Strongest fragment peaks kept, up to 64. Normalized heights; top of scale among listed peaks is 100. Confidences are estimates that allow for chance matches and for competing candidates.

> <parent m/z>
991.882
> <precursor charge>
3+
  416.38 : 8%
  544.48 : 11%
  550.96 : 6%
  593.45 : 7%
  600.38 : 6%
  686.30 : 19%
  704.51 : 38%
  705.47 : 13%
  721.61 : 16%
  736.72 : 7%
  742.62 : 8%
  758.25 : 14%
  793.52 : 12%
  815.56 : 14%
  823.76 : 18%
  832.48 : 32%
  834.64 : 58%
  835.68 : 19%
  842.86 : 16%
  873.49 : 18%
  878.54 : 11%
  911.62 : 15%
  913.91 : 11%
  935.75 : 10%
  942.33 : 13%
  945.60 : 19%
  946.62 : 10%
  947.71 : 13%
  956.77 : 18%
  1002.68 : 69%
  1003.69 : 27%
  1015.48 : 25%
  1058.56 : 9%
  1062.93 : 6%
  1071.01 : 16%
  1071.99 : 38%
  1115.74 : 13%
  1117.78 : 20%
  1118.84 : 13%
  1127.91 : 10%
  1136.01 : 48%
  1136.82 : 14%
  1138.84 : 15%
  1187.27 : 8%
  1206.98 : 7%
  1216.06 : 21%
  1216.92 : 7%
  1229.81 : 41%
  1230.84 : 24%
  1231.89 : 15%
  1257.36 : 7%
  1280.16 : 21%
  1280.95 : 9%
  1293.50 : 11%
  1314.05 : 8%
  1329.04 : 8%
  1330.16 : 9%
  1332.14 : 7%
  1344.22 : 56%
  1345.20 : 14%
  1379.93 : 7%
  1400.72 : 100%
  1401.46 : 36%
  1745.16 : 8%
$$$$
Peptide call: [Carbamidomethyl]-HLTLAQLPSVLTGSGLVNIGLQC[Carbamidomethyl]QQLR (prob. 0.35); or H[Carbamidomethyl]LTLAQLPSVLTGSGLVNIGLQC[Carbamidomethyl]QQLR (prob. 0.30); or another sequence or form (prob. 0.35)
These differ only in where the modification sits.
Peak identities, taking the likeliest candidate: 416.38 -> y3; 544.48 -> y4; 593.45 -> b5; 704.51 -> y5; 705.47 -> y5 isotope; 721.61 -> b6 or y12 2+; 758.25 -> b15-H2O 2+; 793.52 -> y14 2+; 815.56 -> y6-NH3; 823.76 -> b16 2+; 832.48 -> y6; 834.64 -> b7; 835.68 -> b7 isotope; 873.49 -> b17 2+; 945.60 -> y7; 946.62 -> y7 isotope; 1002.68 -> y8; 1003.69 -> y8 isotope; 1015.48 -> b20 2+; 1062.93 -> b21-H2O 2+; 1071.01 -> y20 2+; 1071.99 -> b21 2+; 1115.74 -> y9; 1117.78 -> b10; 1118.84 -> b10 isotope; 1136.01 -> b22 2+; 1206.98 -> b23-H2O 2+; 1216.06 -> b23 2+; 1229.81 -> y10; 1280.16 -> b24 2+; 1344.22 -> b25 2+; 1400.72 -> b26 2+; 1745.16 -> b17

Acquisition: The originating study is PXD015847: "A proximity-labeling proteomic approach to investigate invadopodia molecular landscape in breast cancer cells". The sample material stems from Homo sapiens. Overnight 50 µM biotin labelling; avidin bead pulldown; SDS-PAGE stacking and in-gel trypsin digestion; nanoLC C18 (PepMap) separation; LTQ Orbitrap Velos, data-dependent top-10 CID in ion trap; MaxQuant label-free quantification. Conditions of this sample: strain: MDA-MB-231; material: cells; extract: avidin pulldown of biotinylated proteins. The protein sample was treated with trypsin for digestion. Instrument | LTQ Orbitrap Velos. Expect fragment mass errors of up to 0.5 m/z.